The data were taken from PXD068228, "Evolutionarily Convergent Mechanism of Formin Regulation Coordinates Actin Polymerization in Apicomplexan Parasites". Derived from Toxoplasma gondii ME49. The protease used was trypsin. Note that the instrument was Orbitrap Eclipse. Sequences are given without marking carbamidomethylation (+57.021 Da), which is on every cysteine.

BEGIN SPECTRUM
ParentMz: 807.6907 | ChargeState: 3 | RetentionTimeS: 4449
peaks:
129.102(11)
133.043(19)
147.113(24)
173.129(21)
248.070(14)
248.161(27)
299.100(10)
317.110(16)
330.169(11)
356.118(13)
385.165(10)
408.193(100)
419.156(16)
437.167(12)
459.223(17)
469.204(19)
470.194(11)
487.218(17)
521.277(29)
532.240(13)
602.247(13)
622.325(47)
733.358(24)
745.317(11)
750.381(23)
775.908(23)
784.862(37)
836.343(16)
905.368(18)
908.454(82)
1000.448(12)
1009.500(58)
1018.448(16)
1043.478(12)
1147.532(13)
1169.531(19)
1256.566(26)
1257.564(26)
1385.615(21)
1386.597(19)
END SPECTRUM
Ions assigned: y1-H2O+ 129.10 | imm C(cam) 133.04 | y1+ 147.11 | internal SC 248.07 | y2+ 248.16 | b4-H2O+ 299.10 | b4+ 317.11 | internal SIE 330.17 | b5-H2O+ 356.12 | y3+ 408.19 | internal DSFS 437.17 | a6+ 459.22 | b6-H2O+ 469.20 | b6+ 487.22 | y4+ 521.28 | b7+ 602.25 | y5+ 622.33 | y6-NH3+ 733.36 | y6+ 750.38 | b9+ 836.34 | b10-H2O+ 905.37 | y8+ 908.45 | y9+ 1009.50 | b11-H2O+ 1018.45 | y10+ 1169.53 | y11+ 1256.57 | y11+ iso1 1257.56 | y12+ 1385.62
First choice: GGSDGLDSFSIESCTTGQTICTK
Confidence: 99%
Modifications: only the fixed ones
Theoretical neutral mass: 2420.0472 Da
Intensity explained: 79%
Species: Toxoplasma gondii
Measured neutral mass: 2420.050 Da